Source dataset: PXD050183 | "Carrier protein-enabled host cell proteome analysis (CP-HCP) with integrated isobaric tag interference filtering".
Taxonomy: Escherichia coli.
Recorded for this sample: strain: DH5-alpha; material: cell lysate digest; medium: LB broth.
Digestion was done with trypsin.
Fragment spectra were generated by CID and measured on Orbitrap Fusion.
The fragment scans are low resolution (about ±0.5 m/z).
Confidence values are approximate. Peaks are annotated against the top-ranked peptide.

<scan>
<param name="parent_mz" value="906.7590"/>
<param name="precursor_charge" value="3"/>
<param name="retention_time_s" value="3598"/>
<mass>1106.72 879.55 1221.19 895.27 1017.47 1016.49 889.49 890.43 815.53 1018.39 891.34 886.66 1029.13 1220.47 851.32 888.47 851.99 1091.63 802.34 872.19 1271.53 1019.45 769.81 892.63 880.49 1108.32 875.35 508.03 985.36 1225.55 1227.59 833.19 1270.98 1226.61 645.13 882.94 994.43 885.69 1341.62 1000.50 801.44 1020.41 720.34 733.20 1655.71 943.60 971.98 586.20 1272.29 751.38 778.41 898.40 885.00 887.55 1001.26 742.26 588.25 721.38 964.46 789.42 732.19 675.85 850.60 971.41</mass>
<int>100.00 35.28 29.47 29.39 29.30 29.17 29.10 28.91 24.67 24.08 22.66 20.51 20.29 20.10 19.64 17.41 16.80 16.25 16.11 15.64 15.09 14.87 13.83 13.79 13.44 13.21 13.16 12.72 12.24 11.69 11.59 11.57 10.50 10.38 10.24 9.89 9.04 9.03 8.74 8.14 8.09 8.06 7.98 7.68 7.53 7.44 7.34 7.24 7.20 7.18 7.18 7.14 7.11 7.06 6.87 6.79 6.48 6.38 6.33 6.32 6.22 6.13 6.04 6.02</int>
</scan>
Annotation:
  508.03 y4
  645.13 y5 +H
  732.19 y6 +S
  833.19 y7 +T
  851.99 y16²⁺
  789.42 b5
  888.47 b6 +V
  1016.49 b7 +Q
  1341.62 b10 +PLD
  801.44 b12²⁺ +ME
  879.55 b14²⁺ +VG
  943.60 b16²⁺ +AG
  994.43 b17²⁺ +T
  1220.47 b21²⁺
  1270.98 b22²⁺ +T
Rank 1: (tmt)-QGC(cam)TIVQPLDMEVGAGTSHPMTC(cam) 0.99
Elemental formula: C109[13C]4H185N30[15N]O38S4; Bond coverage: 12 of 22; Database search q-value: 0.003; Source protein: Glycine--tRNA ligase alpha subunit (glyQ, P67026); Location: 23-45; Taxon: Escherichia coli; Neutral mass: 2717.255 Da; Specificity: one end was not made by the enzyme; Order not fixed by the main ion series: Q1-I5, P8-D10, M11-E12, V13-G14, A15-G16, P20-M21